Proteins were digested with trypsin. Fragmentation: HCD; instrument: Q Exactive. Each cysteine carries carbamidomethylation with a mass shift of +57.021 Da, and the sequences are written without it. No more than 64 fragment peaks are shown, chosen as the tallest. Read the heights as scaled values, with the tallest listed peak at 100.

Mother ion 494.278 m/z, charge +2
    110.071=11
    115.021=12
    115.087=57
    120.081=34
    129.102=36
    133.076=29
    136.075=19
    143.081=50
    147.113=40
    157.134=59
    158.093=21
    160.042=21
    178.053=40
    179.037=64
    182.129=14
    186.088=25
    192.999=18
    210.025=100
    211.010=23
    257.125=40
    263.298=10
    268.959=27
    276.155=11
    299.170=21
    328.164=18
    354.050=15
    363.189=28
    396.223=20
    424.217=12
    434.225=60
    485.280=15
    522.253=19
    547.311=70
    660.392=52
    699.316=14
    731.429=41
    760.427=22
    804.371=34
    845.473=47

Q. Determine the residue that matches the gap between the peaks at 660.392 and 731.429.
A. The peaks are 71.037 apart, matching alanine (A) with residue mass 71.037.

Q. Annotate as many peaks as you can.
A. a2 115.087; y1-H2O 129.102; b2 143.081; y1 147.113; int(AN-CO) 158.093; int(AN) 186.088; b3 257.125; y2 276.155; int(NAL) 299.170; b4 328.164; y3 363.189; b5-NH3 424.217; y4 434.225; y5 547.311; y6 660.392; y7 731.429; y8 845.473

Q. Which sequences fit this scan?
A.
1. AANALIASEK - 0.99